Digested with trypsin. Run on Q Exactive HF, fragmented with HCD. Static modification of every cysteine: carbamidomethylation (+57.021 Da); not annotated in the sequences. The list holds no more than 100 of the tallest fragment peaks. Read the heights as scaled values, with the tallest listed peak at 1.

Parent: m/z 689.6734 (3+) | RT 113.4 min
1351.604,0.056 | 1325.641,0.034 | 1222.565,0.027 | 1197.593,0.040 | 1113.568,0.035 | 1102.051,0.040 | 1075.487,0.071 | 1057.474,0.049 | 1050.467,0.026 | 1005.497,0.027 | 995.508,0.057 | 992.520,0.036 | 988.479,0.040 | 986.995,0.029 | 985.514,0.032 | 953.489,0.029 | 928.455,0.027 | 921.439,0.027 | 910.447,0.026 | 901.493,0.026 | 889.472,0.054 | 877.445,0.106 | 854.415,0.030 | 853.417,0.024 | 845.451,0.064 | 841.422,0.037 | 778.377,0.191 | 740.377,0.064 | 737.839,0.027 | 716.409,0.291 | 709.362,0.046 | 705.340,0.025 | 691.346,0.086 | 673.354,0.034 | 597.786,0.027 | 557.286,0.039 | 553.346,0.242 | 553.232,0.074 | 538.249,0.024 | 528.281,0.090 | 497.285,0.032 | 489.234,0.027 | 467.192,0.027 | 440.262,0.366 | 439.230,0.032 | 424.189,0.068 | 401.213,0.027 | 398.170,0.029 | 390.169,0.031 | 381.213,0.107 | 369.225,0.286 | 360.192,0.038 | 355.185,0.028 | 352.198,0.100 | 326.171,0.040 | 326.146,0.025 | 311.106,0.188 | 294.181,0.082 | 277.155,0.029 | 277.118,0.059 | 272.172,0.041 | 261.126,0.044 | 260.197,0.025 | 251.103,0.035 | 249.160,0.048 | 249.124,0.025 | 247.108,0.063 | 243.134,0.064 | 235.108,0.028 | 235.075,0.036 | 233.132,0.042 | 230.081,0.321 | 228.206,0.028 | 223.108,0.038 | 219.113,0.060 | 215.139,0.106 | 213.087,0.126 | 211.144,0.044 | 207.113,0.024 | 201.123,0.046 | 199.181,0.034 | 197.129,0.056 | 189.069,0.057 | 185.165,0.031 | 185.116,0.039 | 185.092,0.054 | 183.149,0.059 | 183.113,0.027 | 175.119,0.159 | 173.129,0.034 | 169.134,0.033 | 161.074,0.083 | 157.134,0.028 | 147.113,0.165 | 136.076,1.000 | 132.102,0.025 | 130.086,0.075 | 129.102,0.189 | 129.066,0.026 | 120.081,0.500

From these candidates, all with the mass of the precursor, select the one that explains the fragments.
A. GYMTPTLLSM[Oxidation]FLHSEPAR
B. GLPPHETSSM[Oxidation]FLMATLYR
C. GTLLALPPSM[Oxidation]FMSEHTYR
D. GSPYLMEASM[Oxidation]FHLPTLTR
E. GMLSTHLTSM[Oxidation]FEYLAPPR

Option E.

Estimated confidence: very high
Marked peaks: 120.081 imm(F), 136.076 imm(Y), 161.074 a2, 173.129 LS-CO internal, 175.119 y1, 183.113 LS-H2O internal, 185.116 y3 2+, 189.069 b2, 197.129 LT-H2O internal, 201.123 LS internal, 215.139 LT internal, 235.075 SM[Oxidation] internal, 249.124 FE-CO internal, 249.160 YL-CO internal, 272.172 y2, 277.118 FE internal, 277.155 YL internal, 326.146 STH internal, 352.198 y3-NH3, 369.225 y3, 439.230 LSTH internal, 440.262 y4, 538.249 b10 2+, 553.346 y5, 716.409 y6, 740.377 b7, 841.422 b8, 845.451 y7, 910.447 b9-H2O, 928.455 b9, 992.520 y8, 1005.497 y17 2+, 1057.474 b10-H2O, 1075.487 b10, 1222.565 b11, 1351.604 b12
Apparently also in the isolation window: YM[Oxidation]LEPDPDKRPDIYQVSYFSFK (4+), giving 147.113 y1, 294.181 y2, 311.106 b2, 381.213 y3, 424.189 b3, 528.281 y4, 553.232 b4, 691.346 y5, 778.377 y6, 877.445 y7